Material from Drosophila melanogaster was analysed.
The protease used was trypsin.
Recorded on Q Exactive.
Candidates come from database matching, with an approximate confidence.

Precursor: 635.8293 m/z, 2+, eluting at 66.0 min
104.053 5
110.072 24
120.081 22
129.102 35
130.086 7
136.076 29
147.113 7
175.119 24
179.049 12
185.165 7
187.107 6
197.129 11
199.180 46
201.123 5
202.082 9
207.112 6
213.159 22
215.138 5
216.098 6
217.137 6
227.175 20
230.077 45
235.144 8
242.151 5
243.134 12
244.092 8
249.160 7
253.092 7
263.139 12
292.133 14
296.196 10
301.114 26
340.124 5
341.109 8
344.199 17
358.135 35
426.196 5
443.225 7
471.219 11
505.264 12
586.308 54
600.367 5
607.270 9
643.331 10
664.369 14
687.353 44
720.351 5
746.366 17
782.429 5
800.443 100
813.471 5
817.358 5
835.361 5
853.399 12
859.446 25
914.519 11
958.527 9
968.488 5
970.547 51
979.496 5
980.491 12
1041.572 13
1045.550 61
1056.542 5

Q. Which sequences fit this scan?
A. NDAGILTPAGWR, probability 99%

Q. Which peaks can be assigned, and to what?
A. y1 at 175.119; int LT-H2O at 197.129; int IL-CO at 199.180; a2 at 202.082; int LT at 215.138; int IL at 227.175; b2 at 230.077; int AGI at 242.151; int DAG at 244.092; b3 at 301.114; b4-H2O at 340.124; b4-NH3 at 341.109; b4 at 358.135; a5 at 443.225; b5 at 471.219; y5 at 586.308; y6 at 687.353; y7-H2O at 782.429; y7 at 800.443; y9 at 970.547; y10 at 1041.572

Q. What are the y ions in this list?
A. y1, y5, y6, y7, y9 and y10.

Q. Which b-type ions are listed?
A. b2, b3, b4 and b5.

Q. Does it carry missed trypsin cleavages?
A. No.

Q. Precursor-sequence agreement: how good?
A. Calc. m/z 635.8306, error -2.0 ppm.